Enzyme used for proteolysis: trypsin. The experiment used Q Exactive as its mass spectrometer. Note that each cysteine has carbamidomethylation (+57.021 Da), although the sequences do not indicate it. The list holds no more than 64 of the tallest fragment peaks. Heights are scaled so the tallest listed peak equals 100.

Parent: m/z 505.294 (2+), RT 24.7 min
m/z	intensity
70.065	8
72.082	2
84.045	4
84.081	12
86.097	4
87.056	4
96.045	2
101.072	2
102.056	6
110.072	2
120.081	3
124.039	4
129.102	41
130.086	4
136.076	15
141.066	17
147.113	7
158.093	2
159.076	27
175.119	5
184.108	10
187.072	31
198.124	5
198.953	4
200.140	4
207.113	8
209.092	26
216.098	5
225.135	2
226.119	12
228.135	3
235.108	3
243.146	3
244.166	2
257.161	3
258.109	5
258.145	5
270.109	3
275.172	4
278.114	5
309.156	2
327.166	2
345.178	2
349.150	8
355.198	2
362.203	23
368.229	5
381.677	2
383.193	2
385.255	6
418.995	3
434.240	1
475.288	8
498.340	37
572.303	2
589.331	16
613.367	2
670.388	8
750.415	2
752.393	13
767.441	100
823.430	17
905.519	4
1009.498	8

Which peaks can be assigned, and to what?
70.065 → immonium P
84.081 → immonium K-17
86.097 → immonium L/I
87.056 → a1
158.093 → y1-17
175.119 → y1
225.135 → b2-18
226.119 → b2-17
243.146 → b2
270.109 → int(PGD)
368.229 → y3-17
383.193 → int(PGDI)
385.255 → y3
498.340 → y4
613.367 → y5
670.388 → y6
750.415 → y7-17
767.441 → y7

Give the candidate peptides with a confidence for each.
NKPGDIPIR
Match probability: 99%
Apparently also in the isolation window: GEAYNISQK [z=2] - y1 147.113, b2 187.072, b3 258.109, y2 275.172, y3 362.203, y4 475.288, y5 589.331, y6 752.393, y7 823.430